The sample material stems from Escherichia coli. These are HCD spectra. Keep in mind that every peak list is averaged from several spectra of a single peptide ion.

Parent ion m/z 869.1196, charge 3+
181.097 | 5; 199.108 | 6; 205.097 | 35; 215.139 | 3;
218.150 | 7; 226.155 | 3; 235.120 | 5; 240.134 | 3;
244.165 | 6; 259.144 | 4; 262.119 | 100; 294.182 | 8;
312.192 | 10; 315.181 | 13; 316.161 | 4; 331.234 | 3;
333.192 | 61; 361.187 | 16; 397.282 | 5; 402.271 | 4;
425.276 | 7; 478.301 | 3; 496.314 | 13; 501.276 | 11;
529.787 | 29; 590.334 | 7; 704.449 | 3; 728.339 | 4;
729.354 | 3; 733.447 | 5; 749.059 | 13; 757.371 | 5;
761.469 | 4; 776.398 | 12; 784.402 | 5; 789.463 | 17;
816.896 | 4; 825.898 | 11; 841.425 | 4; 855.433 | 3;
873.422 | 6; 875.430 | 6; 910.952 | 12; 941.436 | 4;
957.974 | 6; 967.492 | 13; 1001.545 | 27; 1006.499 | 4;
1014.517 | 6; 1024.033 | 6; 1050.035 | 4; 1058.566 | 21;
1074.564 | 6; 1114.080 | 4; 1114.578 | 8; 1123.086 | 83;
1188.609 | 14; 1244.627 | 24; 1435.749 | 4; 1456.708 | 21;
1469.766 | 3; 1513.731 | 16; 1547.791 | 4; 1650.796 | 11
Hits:
- GFGVPTLIAVHPENDPK(+57.02)GEGMAIAK	50%
- GFGVPTLIAVHPENDPKGEGM(+57.02)AIAK	25%
- GFGVPTLIAVHPENDPKGE(+57.02)GMAIAK	10%
- GFGVPTLIAVHPE(+57.02)NDPKGEGMAIAK	5%
From protein: Ketol-acid reductoisomerase (NADP(+)) (ilvC, P05793)
Residues: 168-192
Organism: Escherichia coli
What each peak is (first sequence): int(PT-H2O) (181.097), int(PT) (199.108), b2 (205.097), int(TL) (215.139), y2 (218.150), int(HP) (235.120), b3 (262.119), int(PTL-H2O) (294.182), int(PTL) (312.192), y3 (331.234), a4 (333.192), b4 (361.187), int(LIAV) (397.282), y4 (402.271), int(PTLI) (425.276), int(PTLIA) (496.314), y10^2+ (529.787), y6 (590.334), y14^2+ (757.371), y8 (776.398), y15-H2O^2+ (816.896), y15^2+ (825.898), y16^2+ (875.430), y17^2+ (910.952), y18^2+ (967.492), y19^2+ (1024.033), y10 (1058.566), y20^2+ (1074.564), y21-H2O^2+ (1114.080), y21-NH3^2+ (1114.578), y21^2+ (1123.086), y14 (1513.731), b15 (1547.791), y15 (1650.796)